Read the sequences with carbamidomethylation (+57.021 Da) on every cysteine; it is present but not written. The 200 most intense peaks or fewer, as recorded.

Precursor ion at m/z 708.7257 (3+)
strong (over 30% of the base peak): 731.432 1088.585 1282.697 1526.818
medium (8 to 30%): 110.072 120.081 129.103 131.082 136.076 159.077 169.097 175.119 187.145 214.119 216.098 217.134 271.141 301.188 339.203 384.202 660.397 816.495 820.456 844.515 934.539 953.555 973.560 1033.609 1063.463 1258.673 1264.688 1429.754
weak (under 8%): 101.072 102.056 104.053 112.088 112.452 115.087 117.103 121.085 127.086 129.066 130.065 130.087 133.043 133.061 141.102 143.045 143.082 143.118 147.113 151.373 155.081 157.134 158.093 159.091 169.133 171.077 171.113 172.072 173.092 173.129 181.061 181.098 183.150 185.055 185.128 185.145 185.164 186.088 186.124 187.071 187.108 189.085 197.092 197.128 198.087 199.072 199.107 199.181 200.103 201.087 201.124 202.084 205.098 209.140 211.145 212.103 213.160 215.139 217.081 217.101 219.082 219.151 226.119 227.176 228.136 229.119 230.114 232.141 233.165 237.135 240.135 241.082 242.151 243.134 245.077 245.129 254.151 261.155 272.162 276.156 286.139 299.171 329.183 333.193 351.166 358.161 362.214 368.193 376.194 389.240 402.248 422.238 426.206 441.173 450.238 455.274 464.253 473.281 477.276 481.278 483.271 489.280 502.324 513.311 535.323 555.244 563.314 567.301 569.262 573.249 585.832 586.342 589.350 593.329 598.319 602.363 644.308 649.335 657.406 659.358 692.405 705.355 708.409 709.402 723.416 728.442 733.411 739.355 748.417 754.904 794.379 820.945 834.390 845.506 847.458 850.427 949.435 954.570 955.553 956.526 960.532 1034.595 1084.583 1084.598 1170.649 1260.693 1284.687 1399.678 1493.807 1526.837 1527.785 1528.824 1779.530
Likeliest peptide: VNGLTLPFPTMHTILLSNR, confident
PTMs: none
Mass error: -0.4 ppm
Bonds covered: 14 of 18
Order not shown by the fragments: V1-N2, L4-T5, T13-I14, S17-N18
Assigned peaks:
mz,ion
104.053,imm M
110.072,imm H
112.088,imm R-17
120.081,imm F
121.085,imm F iso1
158.093,y(1)-17
175.119,y(1)
186.124,a(2)
197.092,b(2)-17
214.119,b(2)
254.151,internal-GLT-18
271.141,b(3)
272.162,internal-GLT
376.194,y(3)
477.276,y(8)(2+)
489.280,y(4)
593.329,y(10)(2+)
602.363,y(5)
754.904,y(13)-18(2+)
816.495,y(7)
820.456,y(14)(2+)
953.555,y(8)
1084.598,y(9)
1264.688,y(11)-18
1282.697,y(11)
1429.754,y(12)
1526.818,y(13)

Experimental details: The origin of the sample is Trypanosoma brucei. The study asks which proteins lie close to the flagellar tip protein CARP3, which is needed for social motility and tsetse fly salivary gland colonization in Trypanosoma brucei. For digestion, trypsin was used. Mass spectrometer used: Q Exactive. These are deconvoluted peaks, so an ion of higher charge, the precursor included, can appear at its 1+ m/z.